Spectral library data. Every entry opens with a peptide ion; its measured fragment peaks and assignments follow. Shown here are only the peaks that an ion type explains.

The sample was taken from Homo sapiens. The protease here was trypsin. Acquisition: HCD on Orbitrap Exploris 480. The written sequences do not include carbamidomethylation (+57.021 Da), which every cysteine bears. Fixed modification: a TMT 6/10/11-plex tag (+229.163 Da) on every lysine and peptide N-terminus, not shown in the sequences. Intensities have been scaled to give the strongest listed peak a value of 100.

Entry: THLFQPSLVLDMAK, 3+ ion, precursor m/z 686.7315
BEGIN PEAKS
(110.071,5) imm(H)
(120.081,40) imm(F)
(157.097,8) internal PS-CO
(167.081,16) internal PS-H2O
(183.113,3) internal SL-H2O
(185.092,18) internal PS
(185.164,9) internal LV-CO
(201.123,3) internal SL
(213.160,4) internal LV
(226.119,3) internal QP
(229.119,4) internal LD
(230.170,32) intact tag
(234.643,6) b2++
(276.135,8) internal FQ
(280.166,16) internal PSL-H2O
(291.184,26) b3++
(295.140,6) internal QPS-H2O
(298.176,15) internal PSL
(313.150,3) internal QPS
(328.186,4) internal VLD
(331.215,7) b1
(364.718,23) b4++
(376.275,49) y1
(397.247,6) internal PSLV
(428.747,100) b5++
(440.280,6) a2
(447.312,52) y2
(450.267,3) b2-H2O
(468.277,69) b2
(477.271,5) b6++
(511.784,55) b7-H2O++
(520.789,18) b7++
(553.366,12) a3
(568.332,9) b8-H2O++
(578.353,69) y3
(581.361,68) b3
(625.357,4) internal PSLVLD
(675.370,2) y4-H2O
(693.380,82) y4
(700.432,10) a4
(728.429,73) b4
(806.464,65) y5
(828.497,12) a5
(856.487,78) b5
(905.531,23) y6
(1018.610,6) y7
(1022.560,4) b7-H2O
(1040.575,5) b7
(1153.652,4) b8
(1202.701,11) y9
END PEAKS
Conf.: 0.99